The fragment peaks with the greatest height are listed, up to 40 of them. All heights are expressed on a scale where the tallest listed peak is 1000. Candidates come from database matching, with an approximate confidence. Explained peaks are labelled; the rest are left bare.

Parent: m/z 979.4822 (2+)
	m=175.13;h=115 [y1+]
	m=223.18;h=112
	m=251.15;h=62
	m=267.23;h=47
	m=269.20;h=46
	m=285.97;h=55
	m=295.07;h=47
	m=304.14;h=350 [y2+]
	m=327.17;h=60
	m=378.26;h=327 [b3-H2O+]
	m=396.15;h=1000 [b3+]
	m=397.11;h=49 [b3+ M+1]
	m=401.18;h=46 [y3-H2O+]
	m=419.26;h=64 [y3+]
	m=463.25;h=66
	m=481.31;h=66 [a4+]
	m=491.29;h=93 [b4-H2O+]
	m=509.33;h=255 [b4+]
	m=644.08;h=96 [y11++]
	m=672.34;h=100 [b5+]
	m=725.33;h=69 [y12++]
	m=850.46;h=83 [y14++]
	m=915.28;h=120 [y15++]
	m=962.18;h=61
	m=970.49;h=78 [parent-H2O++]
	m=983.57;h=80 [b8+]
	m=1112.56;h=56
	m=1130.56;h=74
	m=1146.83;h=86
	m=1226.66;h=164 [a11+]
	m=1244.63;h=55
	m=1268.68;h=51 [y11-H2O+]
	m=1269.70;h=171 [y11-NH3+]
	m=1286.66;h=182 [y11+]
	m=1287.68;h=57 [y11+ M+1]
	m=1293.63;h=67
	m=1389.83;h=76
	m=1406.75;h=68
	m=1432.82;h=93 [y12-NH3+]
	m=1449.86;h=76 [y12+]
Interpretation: EEHIYPTIIGTERDER
Conf.: very strong, 99%
Modified residues: none | Elemental formula: C84H132N24O30 | Explained intensity: 78% | Cleavages seen: 9 of 15 | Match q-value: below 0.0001 | Source protein: Pseudouridylate synthase 1 homolog (PUS1, Q9Y606) | Position in protein: 370-385 | Organism: Homo sapiens | Order not shown by the fragments: P6-I8, I9-R13

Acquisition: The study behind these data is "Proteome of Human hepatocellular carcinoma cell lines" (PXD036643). Sampled organism(s): Homo sapiens. Proteomic profiling of nine commonly used hepatocellular carcinoma cell lines, with each cell line's digest fractionated by high-pH reversed-phase chromatography into six fractions and analysed by data-dependent LC-MS/MS. The aim is a proteome overview of the cell lines and a spectral library for DIA quantification. The runs here are the six fractions of one replicate of the HCCLM3 cell line. Sample details: run type: fraction series; strain: HCCLM3; material: cultured cells; health: hepatocellular carcinoma; medium: DMEM with 10% fetal bovine serum; extract: whole-cell lysate tryptic peptides, high-pH reversed-phase fractionated; fraction: 2. Enzymatic digestion was performed using trypsin. The mass spectrometer used was Q Exactive HF, with HCD as the fragmentation method. Fragment tolerance: 0.5 m/z.